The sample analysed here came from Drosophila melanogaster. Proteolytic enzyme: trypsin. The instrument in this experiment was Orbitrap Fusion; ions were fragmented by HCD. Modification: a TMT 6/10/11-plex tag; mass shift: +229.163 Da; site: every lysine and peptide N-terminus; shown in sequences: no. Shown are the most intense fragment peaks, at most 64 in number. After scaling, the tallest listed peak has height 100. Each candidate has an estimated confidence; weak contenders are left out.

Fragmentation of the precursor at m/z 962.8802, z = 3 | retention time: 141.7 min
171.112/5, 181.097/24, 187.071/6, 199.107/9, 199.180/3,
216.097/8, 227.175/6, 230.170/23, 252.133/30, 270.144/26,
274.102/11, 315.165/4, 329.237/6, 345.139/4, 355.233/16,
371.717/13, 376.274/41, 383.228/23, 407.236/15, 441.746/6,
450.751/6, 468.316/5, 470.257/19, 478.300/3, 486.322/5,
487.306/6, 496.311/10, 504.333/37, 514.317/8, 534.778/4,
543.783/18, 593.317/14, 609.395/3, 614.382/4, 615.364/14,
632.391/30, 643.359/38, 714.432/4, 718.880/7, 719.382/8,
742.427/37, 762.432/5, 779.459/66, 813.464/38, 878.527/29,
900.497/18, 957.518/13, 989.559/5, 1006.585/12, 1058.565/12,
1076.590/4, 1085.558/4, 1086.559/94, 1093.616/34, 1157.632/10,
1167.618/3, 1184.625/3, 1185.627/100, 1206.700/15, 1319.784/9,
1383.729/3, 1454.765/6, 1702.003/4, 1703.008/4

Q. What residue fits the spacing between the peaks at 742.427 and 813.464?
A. gap=71.037; residue=alanine (A); residue mass=71.037

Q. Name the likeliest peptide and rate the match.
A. VGGAEVASGEVPTAILLSQVFQQK
Reliability: very high
Other candidates: none in contention

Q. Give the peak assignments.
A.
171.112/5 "int VA", 181.097/24 "int PT-H2O", 187.071/6 "int GE", 199.107/9 "int PT", 199.180/3 "int IL-CO",
216.097/8 "int SQ", 227.175/6 "int IL", 230.170/23 "tag ion", 252.133/30 "int PTA-H2O", 270.144/26 "int PTA",
274.102/11 "int SGE", 315.165/4 "int SQV", 329.237/6 "b1", 345.139/4 "int ASGE", 355.233/16 "none",
371.717/13 "none", 376.274/41 "y1", 383.228/23 "int PTAI", 407.236/15 "none", 441.746/6 "none",
450.751/6 "none", 468.316/5 "none", 470.257/19 "none", 478.300/3 "none", 486.322/5 "y2-H2O",
487.306/6 "y2-NH3", 496.311/10 "b4-H2O", 504.333/37 "y2", 514.317/8 "b4", 534.778/4 "none",
543.783/18 "none", 593.317/14 "none", 609.395/3 "int PTAILL", 614.382/4 "y3-H2O", 615.364/14 "y3-NH3",
632.391/30 "y3", 643.359/38 "b5", 714.432/4 "a6", 718.880/7 "none", 719.382/8 "none",
742.427/37 "b6", 762.432/5 "y4-NH3", 779.459/66 "y4", 813.464/38 "b7", 878.527/29 "y5",
900.497/18 "b8", 957.518/13 "b9", 989.559/5 "y6-NH3", 1006.585/12 "y6", 1058.565/12 "a10",
1076.590/4 "y7-NH3", 1085.558/4 "none", 1086.559/94 "b10", 1093.616/34 "y7", 1157.632/10 "a11",
1167.618/3 "b11-H2O", 1184.625/3 "none", 1185.627/100 "b11", 1206.700/15 "y8", 1319.784/9 "y9",
1383.729/3 "b13", 1454.765/6 "b14", 1702.003/4 "y13", 1703.008/4 "y13 isotope"